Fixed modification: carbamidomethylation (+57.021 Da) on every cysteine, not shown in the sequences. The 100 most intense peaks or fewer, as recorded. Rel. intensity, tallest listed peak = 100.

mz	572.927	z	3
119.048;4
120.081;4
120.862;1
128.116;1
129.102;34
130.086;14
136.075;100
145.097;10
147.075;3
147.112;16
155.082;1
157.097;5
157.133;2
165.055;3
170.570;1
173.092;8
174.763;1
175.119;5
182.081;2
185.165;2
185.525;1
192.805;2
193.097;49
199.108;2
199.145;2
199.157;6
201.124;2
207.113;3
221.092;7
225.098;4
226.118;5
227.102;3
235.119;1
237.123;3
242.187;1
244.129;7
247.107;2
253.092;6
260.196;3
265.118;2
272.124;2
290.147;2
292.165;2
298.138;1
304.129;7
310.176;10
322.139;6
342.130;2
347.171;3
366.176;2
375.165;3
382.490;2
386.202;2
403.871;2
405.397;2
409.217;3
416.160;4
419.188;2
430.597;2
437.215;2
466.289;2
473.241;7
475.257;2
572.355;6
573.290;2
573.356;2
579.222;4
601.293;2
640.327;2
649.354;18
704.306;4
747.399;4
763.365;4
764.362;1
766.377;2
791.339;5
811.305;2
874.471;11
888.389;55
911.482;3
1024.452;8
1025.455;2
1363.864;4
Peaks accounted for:
147.112 → y1 +K
310.176 → y2 +Y
473.241 → y3 +Y
237.123 → y3²⁺
704.306 → y5 +CA
791.339 → y6 +S
888.389 → y7 +P
221.092 → b2 +GY
322.139 → b3 +T
129.102 → y1-H2O
130.086 → y1-NH3
292.165 → y2-H2O
304.129 → b3-H2O
375.165 → b4-H2O
193.097 → a2
145.097 → int. TA-CO
155.082 → int. TA-H2O
173.092 → int. TA
225.098 → int. DH-CO
226.118 → int. TAA-H2O
235.119 → int. HP
244.129 → int. TAA
247.107 → int. YT-H2O
253.092 → int. DH
265.118 → int. YT
366.176 → int. IDH
416.160 → int. PSCA
437.215 → int. AIDH
579.222 → int. PSCAY
136.075 → immonium Y
Leading candidate: GYTAAIDHPSCAYYK, 0.99
Modified residues: only the fixed ones
Formula: C77H109N19O24S
Calculated monoisotopic mass: 1715.7614 Da
Source protein: Sulfotransfer_1 domain-containing protein (A0A5K4FC95)
Protein positions: 26-40

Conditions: The sample is from Schistosoma mansoni. Sample details: material: esophageal fragment of adult worm; time: adult, 45 days after mouse infection. For digestion, trypsin was used. Data acquired on Q Exactive HF.